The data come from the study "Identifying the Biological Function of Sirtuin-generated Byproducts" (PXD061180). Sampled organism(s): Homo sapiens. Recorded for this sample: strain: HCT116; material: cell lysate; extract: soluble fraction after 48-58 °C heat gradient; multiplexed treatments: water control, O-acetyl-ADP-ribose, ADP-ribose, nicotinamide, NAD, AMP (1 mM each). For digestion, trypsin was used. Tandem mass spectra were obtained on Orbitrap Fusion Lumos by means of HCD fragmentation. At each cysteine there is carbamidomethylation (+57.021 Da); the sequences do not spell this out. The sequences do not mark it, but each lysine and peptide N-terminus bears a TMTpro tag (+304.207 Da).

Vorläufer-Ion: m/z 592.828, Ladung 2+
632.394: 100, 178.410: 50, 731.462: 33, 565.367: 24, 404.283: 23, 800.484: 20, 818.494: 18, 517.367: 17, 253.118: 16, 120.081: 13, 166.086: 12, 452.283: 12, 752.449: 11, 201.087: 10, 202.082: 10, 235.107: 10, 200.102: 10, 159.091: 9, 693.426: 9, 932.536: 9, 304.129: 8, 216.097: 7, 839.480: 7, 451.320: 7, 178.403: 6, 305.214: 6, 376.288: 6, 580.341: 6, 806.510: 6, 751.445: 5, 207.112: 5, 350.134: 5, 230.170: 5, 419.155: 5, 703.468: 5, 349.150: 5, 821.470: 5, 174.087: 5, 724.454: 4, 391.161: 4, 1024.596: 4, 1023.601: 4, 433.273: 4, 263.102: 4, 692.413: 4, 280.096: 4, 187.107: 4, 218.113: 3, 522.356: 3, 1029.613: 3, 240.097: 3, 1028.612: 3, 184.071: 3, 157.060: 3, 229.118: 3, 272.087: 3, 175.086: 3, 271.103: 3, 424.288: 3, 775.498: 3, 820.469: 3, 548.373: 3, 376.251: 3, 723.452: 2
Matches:
1. VLDVSNSF	very high
Theoretical neutral mass: 1183.6409 Da; Intensity explained: 53%; Taxon: Homo sapiens; Neutral mass: 1183.641 Da; Peptide ends: one end was not made by the enzyme; Stretches of unproven order: none
Annotation:
632.394: 100 (b3), 178.410: 50 (unassigned), 731.462: 33 (b4), 565.367: 24 (unassigned), 404.283: 23 (b1), 800.484: 20 (b5-H2O), 818.494: 18 (b5), 517.367: 17 (b2), 253.118: 16 (y2), 120.081: 13 (imm(F)), 166.086: 12 (y1), 452.283: 12 (unassigned), 752.449: 11 (unassigned), 201.087: 10 (unassigned), 202.082: 10 (internal-SN), 235.107: 10 (y2-H2O), 200.102: 10 (unassigned), 159.091: 9 (unassigned), 693.426: 9 (unassigned), 932.536: 9 (b6), 304.129: 8 (unassigned), 216.097: 7 (unassigned), 839.480: 7 (unassigned), 451.320: 7 (unassigned), 178.403: 6 (unassigned), 305.214: 6 (cleaved tag), 376.288: 6 (a1), 580.341: 6 (unassigned), 806.510: 6 (unassigned), 751.445: 5 (unassigned), 207.112: 5 (unassigned), 350.134: 5 (y3-NH3), 230.170: 5 (unassigned), 419.155: 5 (unassigned), 703.468: 5 (a4), 349.150: 5 (y3-H2O), 821.470: 5 (unassigned), 174.087: 5 (internal-SN-CO), 724.454: 4 (unassigned), 391.161: 4 (unassigned), 1024.596: 4 (unassigned), 1023.601: 4 (unassigned), 433.273: 4 (unassigned), 263.102: 4 (unassigned), 692.413: 4 (unassigned), 280.096: 4 (unassigned), 187.107: 4 (internal-VS), 218.113: 3 (unassigned), 522.356: 3 (unassigned), 1029.613: 3 (unassigned), 240.097: 3 (unassigned), 1028.612: 3 (unassigned), 184.071: 3 (internal-SN-H2O), 157.060: 3 (unassigned), 229.118: 3 (internal-LD), 272.087: 3 (unassigned), 175.086: 3 (unassigned), 271.103: 3 (unassigned), 424.288: 3 (unassigned), 775.498: 3 (unassigned), 820.469: 3 (unassigned), 548.373: 3 (unassigned), 376.251: 3 (unassigned), 723.452: 2 (unassigned)